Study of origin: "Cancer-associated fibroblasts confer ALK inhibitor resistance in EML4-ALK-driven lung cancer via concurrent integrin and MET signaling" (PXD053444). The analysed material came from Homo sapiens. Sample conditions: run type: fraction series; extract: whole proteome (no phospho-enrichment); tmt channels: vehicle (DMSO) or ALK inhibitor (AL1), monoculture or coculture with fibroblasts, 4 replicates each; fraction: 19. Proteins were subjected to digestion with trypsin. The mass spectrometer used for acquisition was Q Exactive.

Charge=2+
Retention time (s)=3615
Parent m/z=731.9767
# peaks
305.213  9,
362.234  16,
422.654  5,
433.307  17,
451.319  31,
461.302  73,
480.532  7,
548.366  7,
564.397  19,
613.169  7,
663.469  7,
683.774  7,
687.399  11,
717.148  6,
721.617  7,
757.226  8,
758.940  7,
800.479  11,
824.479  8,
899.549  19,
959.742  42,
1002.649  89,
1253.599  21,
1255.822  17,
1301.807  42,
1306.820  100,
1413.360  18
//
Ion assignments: 451.319 [y1 +K(tmtpro)], 564.397 [y2 +L], 663.469 [y3 +V], 1002.649 [y6 +PEL], 362.234 [b1 +(tmtpro)-G], 461.302 [b2 +V], 687.399 [b4 +PE], 800.479 [b5 +L], 899.549 [b6 +V], 433.307 [a2], 305.213 [intact tag]
Sequence: (tmtpro)-GVPELVLK(tmtpro), very strong
Mods: a TMTpro tag on the N-terminus and a TMTpro tag on K8
Molecular formula: C56[13C]14H121N11[15N]4O17
Theoretical neutral mass: 1461.9416 Da
Mass error: -1.9 ppm
Intensity explained: 49%
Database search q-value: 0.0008
Protein's organism: Homo sapiens
Precursor neutral mass: 1461.939 Da
Stretches of unproven order: P3-E4